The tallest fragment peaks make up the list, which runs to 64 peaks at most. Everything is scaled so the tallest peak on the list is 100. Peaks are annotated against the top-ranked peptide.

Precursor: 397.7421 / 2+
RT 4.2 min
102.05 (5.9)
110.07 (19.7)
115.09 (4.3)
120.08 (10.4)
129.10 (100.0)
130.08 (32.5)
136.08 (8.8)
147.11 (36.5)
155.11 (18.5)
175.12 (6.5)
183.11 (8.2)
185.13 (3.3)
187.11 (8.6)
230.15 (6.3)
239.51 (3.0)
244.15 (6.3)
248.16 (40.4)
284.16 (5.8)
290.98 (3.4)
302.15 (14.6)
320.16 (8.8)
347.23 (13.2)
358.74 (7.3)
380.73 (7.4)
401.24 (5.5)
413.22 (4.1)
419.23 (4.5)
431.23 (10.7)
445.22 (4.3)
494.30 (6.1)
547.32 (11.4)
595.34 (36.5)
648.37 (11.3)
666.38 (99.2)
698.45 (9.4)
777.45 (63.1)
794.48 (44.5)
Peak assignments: y1 +K = 147.11; y2 +T = 248.16; y3 +V = 347.23; y4 +F = 494.30; y5 +T = 595.34; y6 +A = 666.38; b5 = 547.32; b6 +T = 648.37; y1-H2O = 129.10; y2-H2O = 230.15; b2-NH3 = 183.11; b3-NH3 = 284.16; b4-NH3 = 431.23; parent = 794.48; internal ATF-H2O = 302.15; internal ATF = 320.16; immonium F = 120.08
Candidate sequences:
- KATFVTK (0.99)
Calculated monoisotopic mass: 793.4698 Da; Intensity explained: 67%; Neutral mass: 793.470 Da; Order not shown by the fragments: none

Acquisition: Enzyme: trypsin.